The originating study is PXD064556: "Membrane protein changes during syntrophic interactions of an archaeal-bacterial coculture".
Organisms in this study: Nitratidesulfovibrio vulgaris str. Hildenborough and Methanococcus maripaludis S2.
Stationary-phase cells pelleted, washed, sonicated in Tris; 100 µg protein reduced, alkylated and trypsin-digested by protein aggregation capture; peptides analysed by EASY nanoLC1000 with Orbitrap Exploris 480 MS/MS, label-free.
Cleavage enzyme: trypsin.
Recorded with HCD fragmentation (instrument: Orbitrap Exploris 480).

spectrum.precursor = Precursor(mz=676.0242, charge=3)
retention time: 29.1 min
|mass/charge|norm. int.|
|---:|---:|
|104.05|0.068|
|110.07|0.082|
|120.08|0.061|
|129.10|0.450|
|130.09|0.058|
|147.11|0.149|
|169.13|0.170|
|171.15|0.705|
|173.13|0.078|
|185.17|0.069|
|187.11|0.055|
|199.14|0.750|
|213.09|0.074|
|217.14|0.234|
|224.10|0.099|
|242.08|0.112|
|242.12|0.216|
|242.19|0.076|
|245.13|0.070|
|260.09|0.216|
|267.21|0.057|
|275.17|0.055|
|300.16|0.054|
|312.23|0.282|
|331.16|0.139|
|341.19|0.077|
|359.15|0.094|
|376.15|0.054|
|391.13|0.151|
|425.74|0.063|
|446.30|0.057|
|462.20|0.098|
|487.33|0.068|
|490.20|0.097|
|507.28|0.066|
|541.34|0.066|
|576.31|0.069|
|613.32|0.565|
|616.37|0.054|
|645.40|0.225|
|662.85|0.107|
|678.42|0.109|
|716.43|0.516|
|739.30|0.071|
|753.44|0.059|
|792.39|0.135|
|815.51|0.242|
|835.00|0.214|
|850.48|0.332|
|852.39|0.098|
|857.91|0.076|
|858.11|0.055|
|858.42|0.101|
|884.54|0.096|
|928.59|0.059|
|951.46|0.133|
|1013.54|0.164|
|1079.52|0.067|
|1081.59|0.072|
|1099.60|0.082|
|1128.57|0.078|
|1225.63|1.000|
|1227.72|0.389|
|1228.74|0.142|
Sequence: VVLMGSDVPDYPHELVQK
Confidence in the match: probable
Mass error: +13.1 ppm | Matched intensity: 59% | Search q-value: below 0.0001 | Protein's organism: Nitratidesulfovibrio vulgaris | Residues the ladder does not order: G5-D7, P12-H13, L15-V16
Assigned peaks:
104.05  imm M
110.07  imm H
129.10  y1-H2O
130.09  y1-NH3
147.11  y1
171.15  a2
199.14  b2
213.09  PD internal
217.14  LM-CO internal
242.08  GSD-H2O internal
245.13  LM internal
260.09  GSD internal
275.17  y2
312.23  b3
376.15  PDY internal
391.13  MGSD internal
425.74  y7²⁺
487.33  y4
507.28  y8²⁺
613.32  y10²⁺
616.37  y5
662.85  y11²⁺
792.39  y14²⁺
850.48  y7
857.91  y15²⁺
1013.54  y8
1128.57  y9
1225.63  y10
Further peaks fit a co-eluting peptide: ASTVAEIKPTTLVAAQSLVK (3+), giving y4 446.30, y6 645.40, y7 716.43, y8 815.51, y9 928.59, b11 1099.60